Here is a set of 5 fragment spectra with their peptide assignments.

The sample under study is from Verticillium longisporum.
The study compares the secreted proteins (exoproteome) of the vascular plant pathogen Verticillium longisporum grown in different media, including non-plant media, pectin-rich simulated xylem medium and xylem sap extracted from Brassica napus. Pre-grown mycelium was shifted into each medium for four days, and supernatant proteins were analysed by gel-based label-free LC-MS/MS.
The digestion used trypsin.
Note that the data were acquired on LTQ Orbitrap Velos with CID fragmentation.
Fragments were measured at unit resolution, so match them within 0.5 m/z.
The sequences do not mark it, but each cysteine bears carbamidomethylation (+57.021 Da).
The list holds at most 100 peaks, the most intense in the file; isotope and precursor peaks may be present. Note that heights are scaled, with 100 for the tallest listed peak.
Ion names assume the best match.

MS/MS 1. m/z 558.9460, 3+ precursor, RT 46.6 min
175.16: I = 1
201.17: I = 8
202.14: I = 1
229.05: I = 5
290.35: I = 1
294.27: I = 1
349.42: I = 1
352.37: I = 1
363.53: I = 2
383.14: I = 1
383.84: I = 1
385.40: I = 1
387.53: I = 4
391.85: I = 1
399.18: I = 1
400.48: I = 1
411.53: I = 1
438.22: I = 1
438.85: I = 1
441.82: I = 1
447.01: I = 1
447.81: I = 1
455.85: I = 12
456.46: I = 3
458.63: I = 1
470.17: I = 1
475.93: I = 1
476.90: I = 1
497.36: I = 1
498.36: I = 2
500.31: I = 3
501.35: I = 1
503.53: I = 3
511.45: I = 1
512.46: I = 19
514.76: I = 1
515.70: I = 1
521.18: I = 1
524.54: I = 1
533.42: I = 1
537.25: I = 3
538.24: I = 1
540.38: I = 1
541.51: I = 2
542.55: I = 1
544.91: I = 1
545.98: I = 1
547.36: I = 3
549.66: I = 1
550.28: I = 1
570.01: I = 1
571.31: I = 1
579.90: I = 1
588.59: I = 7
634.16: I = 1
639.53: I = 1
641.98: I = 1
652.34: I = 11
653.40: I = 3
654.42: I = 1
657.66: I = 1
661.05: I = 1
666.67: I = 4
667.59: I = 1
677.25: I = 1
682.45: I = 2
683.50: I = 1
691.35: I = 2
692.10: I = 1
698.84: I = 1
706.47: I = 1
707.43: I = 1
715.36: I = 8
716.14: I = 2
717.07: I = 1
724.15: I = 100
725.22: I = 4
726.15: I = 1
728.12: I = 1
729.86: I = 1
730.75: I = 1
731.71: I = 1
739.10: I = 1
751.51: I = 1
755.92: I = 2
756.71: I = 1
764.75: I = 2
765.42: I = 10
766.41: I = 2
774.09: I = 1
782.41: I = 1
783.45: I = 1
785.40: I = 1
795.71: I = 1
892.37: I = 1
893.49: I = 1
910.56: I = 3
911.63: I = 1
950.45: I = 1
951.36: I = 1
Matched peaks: 201.17 (a2), 229.05 (b2), 455.85 (b9^2), 500.31 (b4), 501.35 (b4 isotope), 512.46 (b10^2), 537.25 (y4), 538.24 (y4 isotope), 588.59 (y11^2), 652.34 (y5), 653.40 (y5 isotope), 666.67 (y12^2), 691.35 (b13^2), 724.15 (y13^2), 765.42 (y6), 766.41 (y6 isotope), 910.56 (b9), 911.63 (b9 isotope)
Peptide: DIDRPGAGQLDGWFK (confidence 99%)
Monoisotopic mass: 1673.8162 Da
Cleavages seen: 7 of 14
Order not fixed by the main ion series: D1-I2, P5-Q9, G12-W13, F14-K15

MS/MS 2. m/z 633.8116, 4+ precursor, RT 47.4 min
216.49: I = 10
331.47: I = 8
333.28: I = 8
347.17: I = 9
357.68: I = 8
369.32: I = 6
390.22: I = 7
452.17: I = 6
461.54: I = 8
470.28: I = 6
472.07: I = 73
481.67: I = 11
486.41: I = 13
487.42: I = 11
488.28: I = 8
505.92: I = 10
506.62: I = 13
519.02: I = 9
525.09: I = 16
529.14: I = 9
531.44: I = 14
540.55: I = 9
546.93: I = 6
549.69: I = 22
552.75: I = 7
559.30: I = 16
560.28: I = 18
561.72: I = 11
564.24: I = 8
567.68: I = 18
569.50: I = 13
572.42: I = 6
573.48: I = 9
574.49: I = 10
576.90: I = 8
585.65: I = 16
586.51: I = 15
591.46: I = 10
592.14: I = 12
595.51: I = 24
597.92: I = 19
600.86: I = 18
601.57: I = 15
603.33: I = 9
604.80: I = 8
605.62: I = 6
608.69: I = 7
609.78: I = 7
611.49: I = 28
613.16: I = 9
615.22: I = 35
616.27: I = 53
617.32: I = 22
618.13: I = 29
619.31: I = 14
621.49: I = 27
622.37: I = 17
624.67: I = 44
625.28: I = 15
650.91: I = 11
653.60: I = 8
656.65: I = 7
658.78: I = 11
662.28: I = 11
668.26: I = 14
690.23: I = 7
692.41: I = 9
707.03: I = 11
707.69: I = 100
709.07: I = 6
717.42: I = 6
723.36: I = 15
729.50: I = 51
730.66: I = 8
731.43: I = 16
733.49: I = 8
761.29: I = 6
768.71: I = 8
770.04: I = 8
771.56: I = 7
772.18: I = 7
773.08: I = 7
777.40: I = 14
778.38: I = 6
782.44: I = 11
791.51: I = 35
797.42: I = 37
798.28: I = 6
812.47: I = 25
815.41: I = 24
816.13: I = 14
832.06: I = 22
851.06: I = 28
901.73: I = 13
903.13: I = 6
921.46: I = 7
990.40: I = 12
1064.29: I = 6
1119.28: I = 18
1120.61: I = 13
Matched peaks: 347.17 (b4), 472.07 (y13^3), 486.41 (y4), 560.28 (b12^2), 658.78 (y12^2), 707.69 (y13^2), 709.07 (b15-18^2), 729.50 (y21^3), 733.49 (b8), 761.29 (b16^2), 772.18 (y14^2), 797.42 (y23^3), 851.06 (y16^2), 990.40 (b11)
Peptide: AAGFPAAFVASEPFASSNPNIHSSR (confidence 99%)
Monoisotopic mass: 2531.2193 Da
Cleavages seen: 9 of 24
Order not fixed by the main ion series: G3-F4, P5-F8, A10-S11, F14-S16, S17-I21, H22-R25

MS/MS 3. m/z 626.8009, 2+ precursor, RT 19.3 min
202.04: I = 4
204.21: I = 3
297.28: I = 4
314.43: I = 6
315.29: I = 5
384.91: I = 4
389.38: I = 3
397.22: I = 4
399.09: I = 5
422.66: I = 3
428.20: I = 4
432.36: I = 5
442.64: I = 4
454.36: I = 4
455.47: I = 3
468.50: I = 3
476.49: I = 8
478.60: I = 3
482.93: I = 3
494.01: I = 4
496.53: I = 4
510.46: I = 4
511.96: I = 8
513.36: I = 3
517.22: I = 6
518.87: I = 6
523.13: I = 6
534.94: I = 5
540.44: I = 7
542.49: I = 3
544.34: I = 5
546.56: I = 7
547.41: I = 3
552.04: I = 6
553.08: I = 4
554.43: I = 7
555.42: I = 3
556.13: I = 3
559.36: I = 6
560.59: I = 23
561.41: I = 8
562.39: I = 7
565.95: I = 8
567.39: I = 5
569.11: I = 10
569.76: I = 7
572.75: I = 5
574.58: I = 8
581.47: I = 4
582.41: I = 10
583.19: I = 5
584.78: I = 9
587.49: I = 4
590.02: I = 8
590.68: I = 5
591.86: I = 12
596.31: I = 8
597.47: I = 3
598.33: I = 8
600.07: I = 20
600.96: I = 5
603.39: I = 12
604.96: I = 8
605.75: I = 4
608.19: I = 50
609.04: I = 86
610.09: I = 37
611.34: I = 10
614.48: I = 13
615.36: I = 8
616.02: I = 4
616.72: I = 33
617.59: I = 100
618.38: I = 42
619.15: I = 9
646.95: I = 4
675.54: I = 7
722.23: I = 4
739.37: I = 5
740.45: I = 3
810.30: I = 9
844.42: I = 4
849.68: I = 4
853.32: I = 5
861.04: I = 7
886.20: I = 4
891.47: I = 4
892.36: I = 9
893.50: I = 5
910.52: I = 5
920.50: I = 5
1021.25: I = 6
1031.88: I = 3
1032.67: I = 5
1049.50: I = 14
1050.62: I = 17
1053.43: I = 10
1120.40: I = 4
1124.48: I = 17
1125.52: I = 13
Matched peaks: 204.21 (y2), 297.28 (b3-17), 617.59 (p-18^2), 739.37 (b6-18), 810.30 (y6), 892.36 (a7), 920.50 (b7), 1049.50 (b8), 1053.43 (y8), 1124.48 (y9), 1125.52 (y9 isotope)
Peptide: KANEQWYEGK (confidence 98%)
Monoisotopic mass: 1251.5884 Da
Cleavages seen: 5 of 9
Order not fixed by the main ion series: N3-E4, Q5-Y7, G9-K10

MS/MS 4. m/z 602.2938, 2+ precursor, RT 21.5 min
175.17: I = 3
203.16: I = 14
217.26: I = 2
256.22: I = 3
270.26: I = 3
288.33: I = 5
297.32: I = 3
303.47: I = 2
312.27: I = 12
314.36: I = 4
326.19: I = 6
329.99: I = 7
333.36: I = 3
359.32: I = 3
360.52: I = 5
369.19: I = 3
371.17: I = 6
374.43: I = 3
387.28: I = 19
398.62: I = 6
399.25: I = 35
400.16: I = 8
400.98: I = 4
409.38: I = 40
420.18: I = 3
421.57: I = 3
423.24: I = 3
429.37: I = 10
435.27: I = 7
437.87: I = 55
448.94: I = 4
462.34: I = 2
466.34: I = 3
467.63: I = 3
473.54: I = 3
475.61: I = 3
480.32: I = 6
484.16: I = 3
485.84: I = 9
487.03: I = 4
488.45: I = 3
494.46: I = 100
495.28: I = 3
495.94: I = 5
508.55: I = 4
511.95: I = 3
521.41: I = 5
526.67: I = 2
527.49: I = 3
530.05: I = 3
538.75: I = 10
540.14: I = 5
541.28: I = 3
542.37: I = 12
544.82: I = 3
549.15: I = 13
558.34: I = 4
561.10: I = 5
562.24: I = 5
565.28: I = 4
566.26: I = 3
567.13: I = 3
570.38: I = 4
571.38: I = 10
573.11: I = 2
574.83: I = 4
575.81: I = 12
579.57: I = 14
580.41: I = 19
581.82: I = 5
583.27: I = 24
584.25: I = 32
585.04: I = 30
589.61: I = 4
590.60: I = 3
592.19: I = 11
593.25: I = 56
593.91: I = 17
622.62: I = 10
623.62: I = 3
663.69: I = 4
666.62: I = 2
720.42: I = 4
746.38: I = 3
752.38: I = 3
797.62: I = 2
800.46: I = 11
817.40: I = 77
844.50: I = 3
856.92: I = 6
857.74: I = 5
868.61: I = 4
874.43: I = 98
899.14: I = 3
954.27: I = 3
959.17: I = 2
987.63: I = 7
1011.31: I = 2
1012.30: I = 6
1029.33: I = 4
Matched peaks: 175.17 (y1), 288.33 (y2), 312.27 (b3-18), 369.19 (b4-18), 387.28 (b4), 409.38 (y7^2), 435.27 (y3), 437.87 (y8^2), 484.16 (b5), 494.46 (y9^2), 549.15 (y4), 580.41 (b6-18), 593.25 (p-18^2), 720.42 (y6), 752.38 (b8-17), 800.46 (y7-17), 817.40 (y7), 874.43 (y8), 987.63 (y9), 1029.33 (b10)
Peptide: DTLGPNGNM(+15.99)IR (confidence 99%)
Monoisotopic mass: 1202.5714 Da
Cleavages seen: 8 of 10
Order not fixed by the main ion series: D1-T2, N6-G7

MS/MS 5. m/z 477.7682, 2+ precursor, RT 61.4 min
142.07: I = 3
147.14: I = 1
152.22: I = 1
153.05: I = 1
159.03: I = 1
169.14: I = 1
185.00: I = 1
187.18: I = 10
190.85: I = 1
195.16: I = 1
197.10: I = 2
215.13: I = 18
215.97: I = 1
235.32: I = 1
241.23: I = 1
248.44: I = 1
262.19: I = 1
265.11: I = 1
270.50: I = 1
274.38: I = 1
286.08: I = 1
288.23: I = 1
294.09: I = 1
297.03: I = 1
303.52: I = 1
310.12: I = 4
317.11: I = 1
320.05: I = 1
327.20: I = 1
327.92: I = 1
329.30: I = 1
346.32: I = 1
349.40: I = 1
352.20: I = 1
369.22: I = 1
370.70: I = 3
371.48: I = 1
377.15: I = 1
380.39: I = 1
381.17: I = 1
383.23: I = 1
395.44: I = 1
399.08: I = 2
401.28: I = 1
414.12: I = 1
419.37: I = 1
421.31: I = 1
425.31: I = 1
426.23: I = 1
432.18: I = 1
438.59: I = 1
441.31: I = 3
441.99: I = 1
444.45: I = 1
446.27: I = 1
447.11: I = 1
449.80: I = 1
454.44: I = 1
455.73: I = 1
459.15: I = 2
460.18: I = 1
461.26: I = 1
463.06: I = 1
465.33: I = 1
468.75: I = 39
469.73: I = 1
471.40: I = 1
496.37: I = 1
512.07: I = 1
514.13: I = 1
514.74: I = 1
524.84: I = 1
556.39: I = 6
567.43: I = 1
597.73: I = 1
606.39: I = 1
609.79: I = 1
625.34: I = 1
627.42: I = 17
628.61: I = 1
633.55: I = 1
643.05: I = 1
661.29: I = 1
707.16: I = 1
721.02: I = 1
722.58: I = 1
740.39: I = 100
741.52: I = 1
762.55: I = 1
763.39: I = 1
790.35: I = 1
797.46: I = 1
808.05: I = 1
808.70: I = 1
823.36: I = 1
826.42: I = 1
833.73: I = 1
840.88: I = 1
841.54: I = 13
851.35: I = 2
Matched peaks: 187.18 (a2), 215.13 (b2), 310.12 (b3-18), 370.70 (y6^2), 441.31 (y3), 468.75 (p-18^2), 556.39 (y4), 627.42 (y5), 628.61 (y5 isotope), 740.39 (y6), 741.52 (y6 isotope), 841.54 (y7)
Peptide: ITLADFFK (confidence 99%)
Monoisotopic mass: 953.5222 Da
Cleavages seen: 5 of 7
Order not fixed by the main ion series: F6-K8